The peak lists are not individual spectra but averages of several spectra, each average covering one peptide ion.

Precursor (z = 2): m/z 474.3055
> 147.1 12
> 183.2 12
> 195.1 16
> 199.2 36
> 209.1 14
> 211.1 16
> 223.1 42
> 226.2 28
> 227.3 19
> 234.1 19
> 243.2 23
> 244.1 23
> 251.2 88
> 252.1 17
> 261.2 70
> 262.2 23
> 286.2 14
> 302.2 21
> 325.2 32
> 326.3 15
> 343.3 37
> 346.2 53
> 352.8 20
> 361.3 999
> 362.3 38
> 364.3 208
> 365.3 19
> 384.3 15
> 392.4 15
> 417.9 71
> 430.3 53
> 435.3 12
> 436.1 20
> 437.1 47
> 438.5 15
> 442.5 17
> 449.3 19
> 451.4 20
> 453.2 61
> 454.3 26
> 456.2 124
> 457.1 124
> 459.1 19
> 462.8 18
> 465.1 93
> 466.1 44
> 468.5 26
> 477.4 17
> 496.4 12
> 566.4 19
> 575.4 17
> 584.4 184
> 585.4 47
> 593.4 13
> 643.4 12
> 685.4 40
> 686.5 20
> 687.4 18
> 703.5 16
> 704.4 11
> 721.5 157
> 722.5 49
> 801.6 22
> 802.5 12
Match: LIHIPINK (0.95)
Elemental formula: C45H78N12O10
Calculated monoisotopic mass: 946.5964 Da
Bonds covered: 5 of 7
From protein: Probable protein transport protein Sec61 subunit gamma (sss1, Q09827)
Position in protein: 57-64
Ion assignments: 261.2 is y2, 584.4 is y5, 721.5 is y6, 361.3 is y6²⁺, 417.9 is y7²⁺, 364.3 is b3, 801.6 is b7, 243.2 is y2-H2O, 244.1 is y2-NH3, 346.2 is b3-H2O, 199.2 is a2, 465.1 is prec-H2O²⁺, 365.3 is b3 M+1, 585.4 is y5 M+1, 722.5 is y6 M+1, 802.5 is b7 M+1

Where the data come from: Sample species: Schizosaccharomyces pombe. The spectra were recorded with CID fragmentation. MS2 resolution: low (0.5 m/z tolerance).